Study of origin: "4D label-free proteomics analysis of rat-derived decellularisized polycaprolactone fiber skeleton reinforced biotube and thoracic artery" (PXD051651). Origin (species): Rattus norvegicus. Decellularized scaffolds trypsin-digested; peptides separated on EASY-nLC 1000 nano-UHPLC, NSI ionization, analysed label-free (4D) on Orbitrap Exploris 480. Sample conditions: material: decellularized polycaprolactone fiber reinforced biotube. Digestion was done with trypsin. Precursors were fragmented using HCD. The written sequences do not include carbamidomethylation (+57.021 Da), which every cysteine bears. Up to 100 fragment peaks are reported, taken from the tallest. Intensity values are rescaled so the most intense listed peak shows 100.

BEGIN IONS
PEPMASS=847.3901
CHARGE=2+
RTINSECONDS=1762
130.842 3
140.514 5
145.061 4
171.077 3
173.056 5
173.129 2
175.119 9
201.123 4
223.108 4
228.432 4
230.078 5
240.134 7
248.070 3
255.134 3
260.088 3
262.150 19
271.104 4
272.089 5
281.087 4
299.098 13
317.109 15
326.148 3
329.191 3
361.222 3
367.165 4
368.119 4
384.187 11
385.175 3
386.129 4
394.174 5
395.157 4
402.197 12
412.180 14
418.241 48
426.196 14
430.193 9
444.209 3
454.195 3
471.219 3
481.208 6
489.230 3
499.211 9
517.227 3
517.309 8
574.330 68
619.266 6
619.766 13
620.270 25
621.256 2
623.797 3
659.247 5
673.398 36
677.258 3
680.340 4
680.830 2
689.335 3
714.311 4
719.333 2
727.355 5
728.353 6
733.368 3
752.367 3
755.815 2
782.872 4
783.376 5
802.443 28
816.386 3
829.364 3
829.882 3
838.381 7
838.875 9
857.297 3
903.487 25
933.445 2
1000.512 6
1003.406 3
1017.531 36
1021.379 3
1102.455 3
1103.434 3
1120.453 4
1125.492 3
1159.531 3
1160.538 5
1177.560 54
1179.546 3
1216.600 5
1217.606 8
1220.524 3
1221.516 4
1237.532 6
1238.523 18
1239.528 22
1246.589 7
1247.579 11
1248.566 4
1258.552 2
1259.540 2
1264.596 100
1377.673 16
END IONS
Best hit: GDGSLSCNTEVGVGVSR [0.99]
Molecular formula: C66H112N22O28S
Calculated monoisotopic mass: 1692.7737 Da
Precursor mass error: -4.8 ppm
Share of listed intensity explained: 69%
Organism: Rattus norvegicus
Ions assigned:
  145.061 a2
  173.056 b2
  173.129 int. SL-28
  175.119 y1
  201.123 int. SL
  230.078 b3
  248.070 int. SC
  260.088 int. DGS
  262.150 y2
  299.098 b4-18
  317.109 b4
  361.222 y3
  402.197 a5
  412.180 b5-18
  418.241 y4
  430.193 b5
  444.209 int. NTEV
  489.230 a6
  499.211 b6-18
  517.227 b6
  517.309 y5
  574.330 y6
  623.797 y12-18^2+
  659.247 b7-18
  673.398 y7
  677.258 b7
  680.340 y13-18^2+
  680.830 y13-17^2+
  689.335 y13^2+
  752.367 y15-18^2+
  802.443 y8
  838.381 precursor-18^2+
  838.875 precursor-17^2+
  903.487 y9
  1000.512 y10-17
  1017.531 y10
  1021.379 b10
  1102.455 b11-18
  1103.434 b11-17
  1120.453 b11
  1160.538 y11-17
  1177.560 y11
  1246.589 y12-18
  1247.579 y12-17
  1264.596 y12
  1377.673 y13